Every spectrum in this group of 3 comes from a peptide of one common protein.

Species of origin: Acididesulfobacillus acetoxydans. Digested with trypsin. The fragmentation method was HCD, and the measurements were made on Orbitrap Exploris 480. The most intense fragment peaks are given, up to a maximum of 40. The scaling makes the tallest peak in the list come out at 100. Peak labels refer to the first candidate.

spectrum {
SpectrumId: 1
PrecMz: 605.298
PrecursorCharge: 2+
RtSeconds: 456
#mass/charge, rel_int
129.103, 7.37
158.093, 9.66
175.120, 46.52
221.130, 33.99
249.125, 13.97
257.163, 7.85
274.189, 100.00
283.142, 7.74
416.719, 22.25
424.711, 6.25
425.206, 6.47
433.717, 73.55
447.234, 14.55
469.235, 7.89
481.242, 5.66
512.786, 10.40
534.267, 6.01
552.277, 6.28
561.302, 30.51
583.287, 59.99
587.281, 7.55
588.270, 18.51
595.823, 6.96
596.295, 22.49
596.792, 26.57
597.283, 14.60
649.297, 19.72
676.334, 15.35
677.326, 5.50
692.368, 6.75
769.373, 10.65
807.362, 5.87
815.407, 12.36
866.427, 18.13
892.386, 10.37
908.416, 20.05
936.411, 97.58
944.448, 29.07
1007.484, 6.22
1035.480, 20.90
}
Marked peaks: {"y1 +R": 175.120, "y2 +V": 274.189, "y5 +GTE": 561.302, "y6 +D": 676.334, "y7^2 +R": 416.719, "y8^2 +E": 481.242, "b2 +TF": 249.125, "b4 +ER": 534.267, "b5 +D": 649.297, "b7 +GT": 807.362, "b8 +E": 936.411, "b9 +V": 1035.480, "y1-NH3": 158.093, "y2-NH3": 257.163, "y7-NH3": 815.407, "y8-NH3": 944.448, "a2": 221.130, "a8": 908.416, "a9": 1007.484, "precursor-H2O^2": 596.295, "precursor-NH3^2": 596.792}
Proposed peptide: TFERDGTEVR
Match probability: 0.99
Close rivals: n/a

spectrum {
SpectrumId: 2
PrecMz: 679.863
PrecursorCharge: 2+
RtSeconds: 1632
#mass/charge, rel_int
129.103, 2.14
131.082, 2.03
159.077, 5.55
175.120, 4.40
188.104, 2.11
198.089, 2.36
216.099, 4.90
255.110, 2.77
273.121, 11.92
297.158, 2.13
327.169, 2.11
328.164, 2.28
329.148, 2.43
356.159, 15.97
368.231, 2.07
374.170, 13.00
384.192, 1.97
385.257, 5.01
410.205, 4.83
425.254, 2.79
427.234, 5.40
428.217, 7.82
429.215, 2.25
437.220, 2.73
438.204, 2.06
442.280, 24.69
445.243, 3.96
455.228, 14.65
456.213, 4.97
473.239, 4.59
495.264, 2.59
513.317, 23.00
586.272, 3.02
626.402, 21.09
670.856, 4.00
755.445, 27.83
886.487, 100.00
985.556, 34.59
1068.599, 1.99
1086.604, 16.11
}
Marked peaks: {"y1 +R": 175.120, "y3 +PL": 385.257, "y4 +G": 442.280, "y5 +A": 513.317, "y6 +L": 626.402, "y7 +E": 755.445, "y8 +M": 886.487, "y9 +V": 985.556, "y10 +T": 1086.604, "b2 +TG": 159.077, "b3 +N": 273.121, "b4 +T": 374.170, "b5 +V": 473.239, "y3-NH3": 368.231, "y4-NH3": 425.254, "y10-H2O": 1068.599, "b3-H2O": 255.110, "b4-H2O": 356.159, "b5-H2O": 455.228, "b5-NH3": 456.213, "b6-H2O": 586.272, "a2": 131.082, "a5": 445.243, "precursor-H2O^2": 670.856, "int. NT-CO": 188.104, "int. NT-H2O": 198.089, "int. NT": 216.099}
Proposed peptide: TGNTVMELAGPLR
Match probability: 0.99
Close rivals: n/a

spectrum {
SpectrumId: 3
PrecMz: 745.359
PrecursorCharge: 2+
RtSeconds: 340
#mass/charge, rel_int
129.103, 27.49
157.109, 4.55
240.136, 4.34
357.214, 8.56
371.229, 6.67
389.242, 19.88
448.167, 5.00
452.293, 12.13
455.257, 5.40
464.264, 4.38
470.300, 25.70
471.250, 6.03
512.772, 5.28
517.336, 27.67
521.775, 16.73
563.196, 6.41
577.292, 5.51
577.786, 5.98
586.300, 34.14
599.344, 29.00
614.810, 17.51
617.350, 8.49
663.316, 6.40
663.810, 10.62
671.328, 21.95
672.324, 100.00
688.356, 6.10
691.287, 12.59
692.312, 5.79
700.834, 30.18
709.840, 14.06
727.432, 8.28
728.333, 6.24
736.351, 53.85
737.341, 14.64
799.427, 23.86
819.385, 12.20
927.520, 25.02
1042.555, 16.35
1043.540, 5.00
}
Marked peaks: {"y5": 448.167, "y6 +D": 563.196, "y7 +K": 691.287, "y8 +K": 819.385, "b3 +RWQ": 471.250, "b5 +AE": 671.328, "b6 +K": 799.427, "b7 +K": 927.520, "b7^2": 464.264, "b8 +D": 1042.555, "b8^2": 521.775, "b9^2 +E": 586.300, "b10^2 +G": 614.810, "b11^2 +D": 672.324, "b12^2 +G": 700.834, "b7-H2O^2": 455.257, "b8-H2O^2": 512.772, "b9-H2O^2": 577.292, "b9-NH3^2": 577.786, "b11-H2O^2": 663.316, "b11-NH3^2": 663.810, "precursor-H2O^2": 736.351}
Proposed peptide: RWQAEKKDEGDGA
Match probability: 0.99
Close rivals: n/a

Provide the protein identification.
Probable nicotinate-nucleotide pyrophosphorylase [carboxylating] (DEACI_0556, A0A8S0WE80).

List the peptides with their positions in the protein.
TFERDGTEVR (68-77), TGNTVMELAGPLR (78-90), RWQAEKKDEGDGA (285-297).

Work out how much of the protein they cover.
Coverage: 36 of 297 residues, 12%.